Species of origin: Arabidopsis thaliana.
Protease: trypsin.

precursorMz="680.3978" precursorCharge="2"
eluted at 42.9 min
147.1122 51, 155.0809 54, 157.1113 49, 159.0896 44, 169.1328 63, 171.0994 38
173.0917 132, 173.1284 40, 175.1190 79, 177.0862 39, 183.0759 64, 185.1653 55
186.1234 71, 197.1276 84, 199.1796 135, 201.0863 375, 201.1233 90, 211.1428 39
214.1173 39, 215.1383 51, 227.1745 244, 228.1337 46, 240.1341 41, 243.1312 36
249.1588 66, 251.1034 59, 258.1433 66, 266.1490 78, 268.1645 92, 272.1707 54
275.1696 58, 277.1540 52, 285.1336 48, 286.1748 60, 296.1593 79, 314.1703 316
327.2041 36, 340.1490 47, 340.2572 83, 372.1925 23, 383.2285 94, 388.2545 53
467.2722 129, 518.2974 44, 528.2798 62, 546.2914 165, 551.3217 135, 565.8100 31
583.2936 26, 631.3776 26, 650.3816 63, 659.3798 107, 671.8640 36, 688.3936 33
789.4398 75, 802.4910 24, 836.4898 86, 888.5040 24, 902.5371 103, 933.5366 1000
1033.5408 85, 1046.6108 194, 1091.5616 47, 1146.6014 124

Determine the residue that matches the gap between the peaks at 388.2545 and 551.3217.
The residue mass of tyrosine (Y) is 163.0633, which matches the gap of 163.0672.

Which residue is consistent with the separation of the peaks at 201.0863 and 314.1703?
The distance between the peaks is 113.0840, which fits the residue mass of leucine or isoleucine (L/I), 113.0841.

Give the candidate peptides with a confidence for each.
EAILPSVVYIQK (prob. 99%)

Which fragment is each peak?
y8 (933.5366), b2 (201.0863), b3 (314.1703), int(IL) (227.1745), y9 (1046.6108), int(PSVVY) (546.2914), int(IL-CO) (199.1796), y4 (551.3217), a2 (173.0917), y8^2+ (467.2722), int(PSVV) (383.2285), y7 (836.4898), b3-H2O (296.1593), y2-NH3 (258.1433), int(YI-CO) (249.1588), b2-H2O (183.0759), y5 (650.3816), a3 (286.1748), y2 (275.1696), y3 (388.2545), int(YI) (277.1540), y1 (147.1122), int(LP) (211.1428)

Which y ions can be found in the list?
y1, y2, y3, y4, y5, y7, y8 and y9.

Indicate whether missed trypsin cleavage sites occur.
No.